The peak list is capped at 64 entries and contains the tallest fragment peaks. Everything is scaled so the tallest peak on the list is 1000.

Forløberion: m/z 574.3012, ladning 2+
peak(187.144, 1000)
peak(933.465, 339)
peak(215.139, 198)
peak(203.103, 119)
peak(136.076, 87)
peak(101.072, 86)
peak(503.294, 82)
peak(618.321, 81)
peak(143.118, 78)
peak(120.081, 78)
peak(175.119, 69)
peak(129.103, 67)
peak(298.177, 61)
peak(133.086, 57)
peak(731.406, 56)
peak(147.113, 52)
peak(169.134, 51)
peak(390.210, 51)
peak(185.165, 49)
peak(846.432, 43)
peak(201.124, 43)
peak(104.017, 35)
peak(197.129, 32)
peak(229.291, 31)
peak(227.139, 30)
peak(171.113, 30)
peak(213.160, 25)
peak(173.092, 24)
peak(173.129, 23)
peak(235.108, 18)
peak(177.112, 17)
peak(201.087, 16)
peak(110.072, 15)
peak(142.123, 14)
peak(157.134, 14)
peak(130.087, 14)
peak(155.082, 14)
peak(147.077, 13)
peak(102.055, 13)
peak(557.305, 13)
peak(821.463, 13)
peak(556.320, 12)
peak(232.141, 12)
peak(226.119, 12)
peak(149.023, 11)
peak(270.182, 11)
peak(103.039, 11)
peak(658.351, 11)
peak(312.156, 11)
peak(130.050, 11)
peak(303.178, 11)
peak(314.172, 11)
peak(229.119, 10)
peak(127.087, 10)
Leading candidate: TISDLDLSGAR
Confidence in the match: confident, 99%
Modified residues: none; Formula: C47H82N14O19; Share of listed intensity explained: 62%; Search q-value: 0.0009; Protein's organism: Mus musculus; Measured neutral mass: 1146.588 Da
Peak assignments: 175.119 y1, 303.178 y3, 390.210 y4, 503.294 y5, 618.321 y6, 731.406 y7, 846.432 y8, 933.465 y9, 215.139 b2, 197.129 b2-H2O, 187.144 a2, 173.129 IS-CO internal, 201.124 IS internal, 229.119 DL internal

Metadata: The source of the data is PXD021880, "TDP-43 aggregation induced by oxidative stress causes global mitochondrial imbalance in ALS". The sample was taken from Mus musculus. Enzyme used for proteolysis: trypsin. Instrument = Q Exactive HF. Where isotope peaks gave a fragment's charge, it was converted to its singly charged m/z.